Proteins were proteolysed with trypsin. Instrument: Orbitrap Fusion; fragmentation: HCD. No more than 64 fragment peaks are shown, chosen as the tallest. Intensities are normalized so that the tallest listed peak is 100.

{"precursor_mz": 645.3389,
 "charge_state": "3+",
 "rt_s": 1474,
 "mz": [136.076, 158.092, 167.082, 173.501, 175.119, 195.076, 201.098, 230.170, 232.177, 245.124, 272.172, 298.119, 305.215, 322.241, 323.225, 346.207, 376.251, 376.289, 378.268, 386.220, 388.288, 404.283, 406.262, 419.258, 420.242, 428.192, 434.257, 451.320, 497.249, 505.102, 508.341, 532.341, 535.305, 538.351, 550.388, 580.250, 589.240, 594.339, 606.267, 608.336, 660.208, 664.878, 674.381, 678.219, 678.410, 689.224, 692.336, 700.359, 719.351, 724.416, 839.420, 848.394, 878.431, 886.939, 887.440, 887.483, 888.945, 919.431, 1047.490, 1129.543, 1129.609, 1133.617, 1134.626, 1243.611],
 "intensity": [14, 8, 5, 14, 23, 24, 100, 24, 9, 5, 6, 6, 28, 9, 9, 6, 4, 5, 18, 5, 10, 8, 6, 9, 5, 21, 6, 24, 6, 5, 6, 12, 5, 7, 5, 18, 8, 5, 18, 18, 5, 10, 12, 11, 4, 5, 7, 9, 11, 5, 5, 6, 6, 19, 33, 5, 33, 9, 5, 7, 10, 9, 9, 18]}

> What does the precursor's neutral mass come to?
In daltons, 1932.995, from (m/z − 1.00728) × 3.

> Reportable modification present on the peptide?
Yes. To be listed: a TMTpro tag on the N-terminus and carbamidomethylation on C12.

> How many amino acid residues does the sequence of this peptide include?
14 residues.

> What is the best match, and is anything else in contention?
[+304.2071]-TERPVQAELPSC[+57.0215]SR 0.99

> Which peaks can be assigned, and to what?
158.092 -> y(1)-NH3 | 175.119 -> y(1) | 245.124 -> y(2)-NH3 | 305.215 -> cleaved tag | 346.207 -> b(3)^2+ | 378.268 -> a(1) | 386.220 -> b(4)-NH3^2+ | 406.262 -> b(1) | 535.305 -> b(2) | 589.240 -> y(5)-NH3 | 606.267 -> y(5) | 608.336 -> b(8)^2+ | 664.878 -> b(9)^2+ | 674.381 -> b(3)-NH3 | 700.359 -> y(12)^2+ | 719.351 -> y(6) | 848.394 -> y(7) | 919.431 -> y(8) | 1047.490 -> y(9) | 1243.611 -> y(11)

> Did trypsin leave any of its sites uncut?
Zero missed sites.